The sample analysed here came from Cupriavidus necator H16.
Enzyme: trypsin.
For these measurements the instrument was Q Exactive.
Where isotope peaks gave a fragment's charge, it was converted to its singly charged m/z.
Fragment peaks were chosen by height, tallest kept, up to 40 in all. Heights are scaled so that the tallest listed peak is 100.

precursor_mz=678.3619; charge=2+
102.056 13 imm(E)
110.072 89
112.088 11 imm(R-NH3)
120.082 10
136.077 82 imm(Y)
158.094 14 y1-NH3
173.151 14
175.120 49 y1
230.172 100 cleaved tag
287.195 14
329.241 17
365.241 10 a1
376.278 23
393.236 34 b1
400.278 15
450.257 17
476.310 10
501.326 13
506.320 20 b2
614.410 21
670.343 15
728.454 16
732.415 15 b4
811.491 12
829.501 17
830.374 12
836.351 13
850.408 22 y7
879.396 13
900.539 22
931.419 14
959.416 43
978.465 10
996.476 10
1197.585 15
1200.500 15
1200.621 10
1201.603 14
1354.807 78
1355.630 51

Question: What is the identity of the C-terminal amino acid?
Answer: R, arginine.

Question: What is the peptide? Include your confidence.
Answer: [+229.1629]-YLPEYNATR (confidence 0.99)

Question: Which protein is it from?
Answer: Uroporphyrinogen decarboxylase (hemE, Q0K5N1), residues 32 to 40.

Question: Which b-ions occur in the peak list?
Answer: b1, b2 and b4.

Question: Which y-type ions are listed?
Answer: y1 and y7.

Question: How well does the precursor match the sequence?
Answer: Taking 678.3615 as the calculated m/z, the error equals +0.6 ppm.